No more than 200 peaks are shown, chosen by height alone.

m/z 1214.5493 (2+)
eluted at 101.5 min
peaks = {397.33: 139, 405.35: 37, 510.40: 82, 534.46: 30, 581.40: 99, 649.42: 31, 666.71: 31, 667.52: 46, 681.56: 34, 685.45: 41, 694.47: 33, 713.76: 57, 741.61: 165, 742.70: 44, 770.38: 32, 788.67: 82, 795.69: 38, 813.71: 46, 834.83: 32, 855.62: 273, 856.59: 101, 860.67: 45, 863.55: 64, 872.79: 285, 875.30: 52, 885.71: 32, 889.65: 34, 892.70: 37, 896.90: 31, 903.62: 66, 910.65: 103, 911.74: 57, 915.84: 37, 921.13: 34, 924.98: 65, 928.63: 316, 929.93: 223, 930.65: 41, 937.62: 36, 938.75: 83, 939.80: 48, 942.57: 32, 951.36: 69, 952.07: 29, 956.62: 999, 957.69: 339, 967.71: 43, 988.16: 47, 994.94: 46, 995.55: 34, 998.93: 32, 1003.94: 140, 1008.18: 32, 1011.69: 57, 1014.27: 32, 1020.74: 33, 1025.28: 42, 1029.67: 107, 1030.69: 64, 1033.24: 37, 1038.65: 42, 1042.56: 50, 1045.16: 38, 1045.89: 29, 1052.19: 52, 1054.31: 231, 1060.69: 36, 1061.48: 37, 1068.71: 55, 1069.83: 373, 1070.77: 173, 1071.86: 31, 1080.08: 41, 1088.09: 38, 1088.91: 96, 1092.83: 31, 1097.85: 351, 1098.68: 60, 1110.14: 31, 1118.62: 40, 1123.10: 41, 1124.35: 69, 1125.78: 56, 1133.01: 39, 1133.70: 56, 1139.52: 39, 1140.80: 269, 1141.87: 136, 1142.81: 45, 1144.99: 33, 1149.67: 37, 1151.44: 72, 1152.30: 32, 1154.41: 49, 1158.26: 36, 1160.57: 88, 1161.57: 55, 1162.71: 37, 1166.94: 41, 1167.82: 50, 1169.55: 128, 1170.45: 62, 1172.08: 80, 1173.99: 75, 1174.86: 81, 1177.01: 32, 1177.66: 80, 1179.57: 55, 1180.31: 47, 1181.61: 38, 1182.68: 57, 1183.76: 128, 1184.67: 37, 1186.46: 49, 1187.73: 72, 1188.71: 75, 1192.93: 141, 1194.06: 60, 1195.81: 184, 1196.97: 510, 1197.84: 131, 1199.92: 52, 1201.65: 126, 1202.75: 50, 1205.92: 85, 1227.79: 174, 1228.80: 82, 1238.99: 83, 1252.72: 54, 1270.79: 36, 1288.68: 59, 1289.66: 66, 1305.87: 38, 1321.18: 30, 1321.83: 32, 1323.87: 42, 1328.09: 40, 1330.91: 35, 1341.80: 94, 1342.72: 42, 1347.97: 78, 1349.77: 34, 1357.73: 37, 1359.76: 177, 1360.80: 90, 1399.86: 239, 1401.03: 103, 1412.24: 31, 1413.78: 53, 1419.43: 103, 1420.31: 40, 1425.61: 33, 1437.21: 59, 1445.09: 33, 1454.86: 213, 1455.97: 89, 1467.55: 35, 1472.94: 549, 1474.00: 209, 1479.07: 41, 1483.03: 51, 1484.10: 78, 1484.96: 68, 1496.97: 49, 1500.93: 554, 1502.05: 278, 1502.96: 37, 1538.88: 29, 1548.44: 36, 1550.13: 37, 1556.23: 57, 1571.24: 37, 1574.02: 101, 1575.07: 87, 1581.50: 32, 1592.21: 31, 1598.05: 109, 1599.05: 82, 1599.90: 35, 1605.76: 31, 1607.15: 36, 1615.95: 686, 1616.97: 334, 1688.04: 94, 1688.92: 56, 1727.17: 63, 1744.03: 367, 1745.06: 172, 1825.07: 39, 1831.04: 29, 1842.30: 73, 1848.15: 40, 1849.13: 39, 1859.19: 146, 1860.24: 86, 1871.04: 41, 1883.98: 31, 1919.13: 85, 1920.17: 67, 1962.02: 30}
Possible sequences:
#1 SFSTFDKDTD[+57.0215]SAITNC[+57.0215]ALSYK, 0.90
Elemental formula: C104H158N26O39S
Precursor error: -2.5 ppm
Explained intensity: 58%
Source protein: Tenascin (TNC, P24821)
Residues: 2121-2141
Taxon: Homo sapiens
Observed mass: 2427.084 Da
Residues whose order the peaks leave open: S1-F2, S19-K21
Identified fragments: y3 = 397.33 | y4 = 510.40 | y5 = 581.40 | y6 = 741.61 | y7 = 855.62 | y8 = 956.62 | y9 = 1069.83 | y10 = 1140.80 | y11 = 1227.79 | y12 = 1399.86 | y13 = 1500.93 | y14 = 1615.95 | y15 = 1744.03 | y15 2+ = 872.79 | y16 = 1859.19 | y17 2+ = 1003.94 | y18 2+ = 1054.31 | y19 2+ = 1097.85 | b6 = 685.45 | b8 = 928.63 | b9 = 1029.67 | b10 = 1201.65 | b11 = 1288.68 | b12 = 1359.76 | b13 = 1472.94 | b14 = 1574.02 | b15 = 1688.04 | b17 = 1919.13 | b4-H2O = 405.35 | b6-H2O = 667.52 | b8-H2O = 910.65 | b9-H2O = 1011.69 | b10-H2O = 1183.76 | b11-H2O = 1270.79 | b12-H2O = 1341.80 | b13-H2O = 1454.86 | b16-NH3 = 1831.04 | parent-H2O 2+ = 1205.92 | y6 iso1 = 742.70 | y7 iso1 = 856.59 | b8-H2O iso1 = 911.74 | y8 iso1 = 957.69 | b9 iso1 = 1030.69 | y9 iso1 = 1070.77 | y10 iso1 = 1141.87 | b10 iso1 = 1202.75 | y11 iso1 = 1228.80 | b12 iso1 = 1360.80 | y12 iso1 = 1401.03 | b13-H2O iso1 = 1455.97 | b13 iso1 = 1474.00 | y13 iso1 = 1502.05 | b14 iso1 = 1575.07 | y14 iso1 = 1616.97 | b15 iso1 = 1688.92 | y15 iso1 = 1745.06 | y16 iso1 = 1860.24 | b17 iso1 = 1920.17

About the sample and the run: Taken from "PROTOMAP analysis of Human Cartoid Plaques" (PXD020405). The sample material stems from Homo sapiens. Sample conditions: material: carotid atherosclerotic plaque tissue; clinical group: carotid atherosclerosis; method: SDS-PAGE in-gel tryptic digest, label-free LC-MS/MS; fraction: gel band 1. Proteolytic enzyme: trypsin. Fragmentation used: CID. Fragment m/z values are accurate only to about 0.5.